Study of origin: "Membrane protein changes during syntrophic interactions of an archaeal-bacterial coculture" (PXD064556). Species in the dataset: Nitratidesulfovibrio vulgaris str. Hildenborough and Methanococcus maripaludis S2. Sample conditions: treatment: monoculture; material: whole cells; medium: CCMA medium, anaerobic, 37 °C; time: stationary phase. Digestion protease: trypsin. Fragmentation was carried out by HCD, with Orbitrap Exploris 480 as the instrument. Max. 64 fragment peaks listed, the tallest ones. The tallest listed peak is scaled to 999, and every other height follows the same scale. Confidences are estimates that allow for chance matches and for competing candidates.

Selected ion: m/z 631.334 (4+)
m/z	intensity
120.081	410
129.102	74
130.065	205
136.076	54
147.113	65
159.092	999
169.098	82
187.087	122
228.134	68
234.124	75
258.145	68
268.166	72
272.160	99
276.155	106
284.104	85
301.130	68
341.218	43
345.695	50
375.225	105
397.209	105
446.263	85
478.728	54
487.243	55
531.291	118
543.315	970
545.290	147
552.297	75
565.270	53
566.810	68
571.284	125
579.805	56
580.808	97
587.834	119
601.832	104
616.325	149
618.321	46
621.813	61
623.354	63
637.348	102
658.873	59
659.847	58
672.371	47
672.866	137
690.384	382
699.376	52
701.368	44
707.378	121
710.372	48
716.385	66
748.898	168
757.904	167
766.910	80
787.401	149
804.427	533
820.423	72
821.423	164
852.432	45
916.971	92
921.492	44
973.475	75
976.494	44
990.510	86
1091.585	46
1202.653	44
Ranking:
  DGRIEKYNIIAASTWNFPAVEK | 0.99
PTMs: none; Elemental formula: C115H176N30O34; Bonds covered: 16 of 21; Source protein: Coenzyme F420 hydrogenase subunit alpha (fruA, Q6LXG9); Order not shown by the fragments: D1-E5, Y7-N8
Explained peaks: 147.113 is y1+ | 276.155 is y2+ | 375.225 is y3+ | 446.263 is y4+ | 543.315 is y5+ | 272.160 is y5++ | 690.384 is y6+ | 345.695 is y6++ | 804.427 is y7+ | 990.510 is y8+ | 571.284 is b5+ | 699.376 is b6+ | 976.494 is b8+ | 545.290 is b9++ | 1202.653 is b10+ | 601.832 is b10++ | 637.348 is b11++ | 672.866 is b12++ | 716.385 is b13++ | 766.910 is b14++ | 916.971 is b16++ | 129.102 is y1-H2O+ | 258.145 is y2-H2O+ | 672.371 is y6-H2O+ | 787.401 is y7-NH3+ | 973.475 is y8-NH3+ | 487.243 is y8-NH3++ | 707.378 is b13-H2O++ | 757.904 is b14-H2O++ | 169.098 is PA internal | 228.134 is NI internal | 268.166 is PAV internal | 301.130 is WN internal | 341.218 is NII internal | 397.209 is PAVE internal | 120.081 is imm. F | 136.076 is imm. Y | 159.092 is imm. W